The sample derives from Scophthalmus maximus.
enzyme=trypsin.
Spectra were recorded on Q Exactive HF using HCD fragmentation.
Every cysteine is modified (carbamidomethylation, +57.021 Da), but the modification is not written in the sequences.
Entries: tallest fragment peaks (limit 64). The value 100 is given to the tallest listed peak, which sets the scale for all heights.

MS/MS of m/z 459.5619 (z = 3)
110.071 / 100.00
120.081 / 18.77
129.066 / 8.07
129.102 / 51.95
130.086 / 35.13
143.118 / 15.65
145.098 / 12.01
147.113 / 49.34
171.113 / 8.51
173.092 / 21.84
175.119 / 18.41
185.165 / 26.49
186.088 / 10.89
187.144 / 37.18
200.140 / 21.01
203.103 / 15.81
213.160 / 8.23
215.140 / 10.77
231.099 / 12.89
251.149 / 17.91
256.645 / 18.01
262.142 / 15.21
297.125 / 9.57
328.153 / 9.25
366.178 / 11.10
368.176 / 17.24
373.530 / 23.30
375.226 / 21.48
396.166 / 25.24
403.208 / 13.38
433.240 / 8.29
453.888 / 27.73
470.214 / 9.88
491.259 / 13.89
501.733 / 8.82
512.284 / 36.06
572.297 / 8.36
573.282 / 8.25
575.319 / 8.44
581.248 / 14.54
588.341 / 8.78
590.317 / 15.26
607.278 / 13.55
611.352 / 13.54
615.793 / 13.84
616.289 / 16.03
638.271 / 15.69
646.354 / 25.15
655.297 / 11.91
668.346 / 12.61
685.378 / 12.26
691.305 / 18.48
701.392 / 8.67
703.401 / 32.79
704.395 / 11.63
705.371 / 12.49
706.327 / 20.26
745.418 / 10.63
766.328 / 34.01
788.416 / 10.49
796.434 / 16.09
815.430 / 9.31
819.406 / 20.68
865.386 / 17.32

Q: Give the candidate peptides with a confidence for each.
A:
#1 [-17.0265]-QFHGQGQVHLDK (99%)

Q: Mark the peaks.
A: 110.071 is immonium H, 129.102 is y1-H2O, 147.113 is y1, 512.284 is y4, 130.086 is y1-NH3, 766.328 is b7, 453.888 is precursor-NH3+++, 396.166 is b3, 373.530 is y10+++, 375.226 is y3, 120.081 is immonium F, 256.645 is y4++, 251.149 is int. HL, 865.386 is b8, 368.176 is a3, 796.434 is y7, 616.289 is b11++ iso1, 638.271 is b6, 262.142 is y2, 581.248 is b5, 491.259 is y9++, 615.793 is b11++, 607.278 is b11-NH3++, 611.352 is y5, 366.178 is int. HLD, 186.088 is int. GQ, 470.214 is int. FHGQ, 501.733 is b9++